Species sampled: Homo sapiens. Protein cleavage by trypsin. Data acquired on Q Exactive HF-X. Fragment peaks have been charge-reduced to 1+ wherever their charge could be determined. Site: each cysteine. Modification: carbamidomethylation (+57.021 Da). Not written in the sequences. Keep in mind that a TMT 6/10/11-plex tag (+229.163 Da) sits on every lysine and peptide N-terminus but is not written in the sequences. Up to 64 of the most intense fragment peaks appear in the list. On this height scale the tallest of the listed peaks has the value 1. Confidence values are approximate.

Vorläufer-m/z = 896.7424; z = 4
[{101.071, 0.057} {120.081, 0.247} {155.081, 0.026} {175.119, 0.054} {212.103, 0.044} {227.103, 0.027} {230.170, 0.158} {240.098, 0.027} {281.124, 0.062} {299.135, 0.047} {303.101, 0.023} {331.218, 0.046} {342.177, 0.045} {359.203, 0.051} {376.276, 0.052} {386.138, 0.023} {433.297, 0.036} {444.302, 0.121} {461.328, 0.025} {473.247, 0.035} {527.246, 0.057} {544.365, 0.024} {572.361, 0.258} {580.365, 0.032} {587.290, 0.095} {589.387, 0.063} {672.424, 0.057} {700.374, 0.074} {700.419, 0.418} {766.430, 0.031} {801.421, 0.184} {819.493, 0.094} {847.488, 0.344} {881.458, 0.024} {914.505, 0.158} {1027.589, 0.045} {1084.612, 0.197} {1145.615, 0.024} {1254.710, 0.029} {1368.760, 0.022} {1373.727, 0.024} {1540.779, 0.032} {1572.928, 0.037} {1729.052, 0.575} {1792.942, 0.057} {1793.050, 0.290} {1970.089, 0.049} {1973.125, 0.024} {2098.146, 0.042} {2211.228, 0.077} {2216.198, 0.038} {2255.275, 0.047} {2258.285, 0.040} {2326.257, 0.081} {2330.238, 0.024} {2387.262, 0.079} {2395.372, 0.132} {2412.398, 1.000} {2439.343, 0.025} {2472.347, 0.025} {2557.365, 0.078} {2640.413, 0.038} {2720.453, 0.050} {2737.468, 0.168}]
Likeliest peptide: TLQQFPGGSIDLQKEDNGIGILTLNNPSR
Probability: 99%
PTMs: only the fixed ones | Mass error: -0.2 ppm | Backbone bonds with an ion: 23 of 28 | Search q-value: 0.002 | Neutral mass: 3582.940 Da
Annotated peaks:
[{101.071, 0.057}[imm Q] {120.081, 0.247}[imm F] {155.081, 0.026}[internal PG] {175.119, 0.054}[y1] {212.103, 0.044}[internal NP] {227.103, 0.027}[?] {230.170, 0.158}[whole tag] {240.098, 0.027}[?] {281.124, 0.062}[internal NPS-H2O] {299.135, 0.047}[internal NPS] {303.101, 0.023}[?] {331.218, 0.046}[b1] {342.177, 0.045}[y3-NH3] {359.203, 0.051}[y3] {376.276, 0.052}[?] {386.138, 0.023}[?] {433.297, 0.036}[?] {444.302, 0.121}[b2] {461.328, 0.025}[?] {473.247, 0.035}[y4] {527.246, 0.057}[internal PGGSID] {544.365, 0.024}[a3] {572.361, 0.258}[b3] {580.365, 0.032}[?] {587.290, 0.095}[y5] {589.387, 0.063}[?] {672.424, 0.057}[a4] {700.374, 0.074}[y6] {700.419, 0.418}[b4] {766.430, 0.031}[?] {801.421, 0.184}[y7] {819.493, 0.094}[a5] {847.488, 0.344}[b5] {881.458, 0.024}[?] {914.505, 0.158}[y8] {1027.589, 0.045}[y9] {1084.612, 0.197}[y10] {1145.615, 0.024}[b9] {1254.710, 0.029}[y12] {1368.760, 0.022}[y13] {1373.727, 0.024}[b11] {1540.779, 0.032}[?] {1572.928, 0.037}[?] {1729.052, 0.575}[?] {1792.942, 0.057}[?] {1793.050, 0.290}[?] {1970.089, 0.049}[y16] {1973.125, 0.024}[?] {2098.146, 0.042}[y17] {2211.228, 0.077}[y18] {2216.198, 0.038}[b16] {2255.275, 0.047}[?] {2258.285, 0.040}[?] {2326.257, 0.081}[y19] {2330.238, 0.024}[b17] {2387.262, 0.079}[b18] {2395.372, 0.132}[?] {2412.398, 1.000}[?] {2439.343, 0.025}[y20] {2472.347, 0.025}[?] {2557.365, 0.078}[b20] {2640.413, 0.038}[y23] {2720.453, 0.050}[y24-NH3] {2737.468, 0.168}[y24]]